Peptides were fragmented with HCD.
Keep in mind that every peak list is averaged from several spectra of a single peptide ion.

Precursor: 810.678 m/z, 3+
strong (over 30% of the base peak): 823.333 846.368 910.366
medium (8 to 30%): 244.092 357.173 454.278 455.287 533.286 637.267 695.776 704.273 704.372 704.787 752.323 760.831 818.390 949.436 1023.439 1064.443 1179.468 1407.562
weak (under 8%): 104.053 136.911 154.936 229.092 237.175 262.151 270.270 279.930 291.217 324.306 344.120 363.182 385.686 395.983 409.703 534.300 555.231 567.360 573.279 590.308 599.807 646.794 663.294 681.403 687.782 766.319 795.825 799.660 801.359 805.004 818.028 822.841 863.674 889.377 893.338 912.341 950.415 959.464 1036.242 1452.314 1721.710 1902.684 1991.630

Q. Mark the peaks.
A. 104.053 is M immonium; 229.092 is internal NN; 244.092 is internal EN; 262.151 is y2; 344.120 is internal DNN; 363.182 is b2; 533.286 is b4; 573.279 is y5-CH4SO; 590.308 is b5; 637.267 is y5; 766.319 is y6; 801.359 is b7-NH3; 805.004 is precursor-NH3^3; 818.390 is b7; 823.333 is y7; 846.368 is y8-CH4SO; 893.338 is y8-NH3; 910.366 is y8; 912.341 is y16-NH3^2; 949.436 is b8; 959.464 is y9-CH4SO; 1023.439 is y9; 1064.443 is b9; 1179.468 is b10; 1407.562 is b12

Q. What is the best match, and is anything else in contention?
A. (itraq4)-MSGIGNNMDDNNISGENNM(ox)SR - 0.99

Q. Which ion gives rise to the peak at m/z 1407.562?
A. m/z 1407.562 is due to b12, that is, the first 12 residues (MSGIGNNMDDNN), charge 1+.

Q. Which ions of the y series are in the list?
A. y2, y5, y6, y7, y8 and y9.

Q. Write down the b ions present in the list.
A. b2, b4, b5, b7, b8, b9, b10 and b12.